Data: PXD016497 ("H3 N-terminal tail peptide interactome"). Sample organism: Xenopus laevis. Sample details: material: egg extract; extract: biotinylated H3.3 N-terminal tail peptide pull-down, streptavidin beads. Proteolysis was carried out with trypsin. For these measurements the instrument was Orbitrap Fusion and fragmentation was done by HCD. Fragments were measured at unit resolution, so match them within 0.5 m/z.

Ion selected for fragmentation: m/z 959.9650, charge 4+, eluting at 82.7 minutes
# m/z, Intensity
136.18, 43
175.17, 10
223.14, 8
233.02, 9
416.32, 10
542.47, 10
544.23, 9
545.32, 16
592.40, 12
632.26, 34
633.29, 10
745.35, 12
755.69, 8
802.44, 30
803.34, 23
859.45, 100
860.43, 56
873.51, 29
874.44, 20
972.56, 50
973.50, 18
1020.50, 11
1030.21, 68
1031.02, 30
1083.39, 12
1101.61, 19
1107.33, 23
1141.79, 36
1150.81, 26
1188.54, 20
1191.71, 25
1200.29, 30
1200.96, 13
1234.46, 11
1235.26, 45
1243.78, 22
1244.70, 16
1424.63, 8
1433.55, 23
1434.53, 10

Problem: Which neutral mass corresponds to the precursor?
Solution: The expression (m/z − 1.00728) × 4 evaluates to 3835.831 Da.

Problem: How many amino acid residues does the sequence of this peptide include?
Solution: Number of residues: 34.

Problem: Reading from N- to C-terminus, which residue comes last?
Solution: Arginine, symbol R.

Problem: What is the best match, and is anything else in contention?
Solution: YLPREVDPLVYNMSHEDPGSVSYSEIGGLSEQIR
Confidence in the match: confident
Could also be: none

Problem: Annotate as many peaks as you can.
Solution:
175.17 → y1
416.32 → y3
545.32 → y4
632.26 → y5
745.35 → y6
802.44 → y7
859.45 → y8
972.56 → y9
1101.61 → y10
1188.54 → y11
873.51 → b7
542.47 → b9²⁺
1030.21 → b17²⁺
1107.33 → b19²⁺
1150.81 → b20²⁺
1200.29 → b21²⁺
1243.78 → b22²⁺
1424.63 → b25-NH3²⁺ or b25-H2O²⁺
136.18 → imm Y
633.29 → y5 isotope
860.43 → y8 isotope
874.44 → b7 isotope
973.50 → y9 isotope

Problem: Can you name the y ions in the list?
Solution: y1, y3, y4, y5, y6, y7, y8, y9, y10 and y11.

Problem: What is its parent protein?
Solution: 26S proteasome regulatory subunit 10B (XELAEV_18041232mg, A0A974C227), residues 124 to 157 (shared; other genes: 1).

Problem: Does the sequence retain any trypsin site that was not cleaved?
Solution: Yes; the enzyme missed 1, after R4.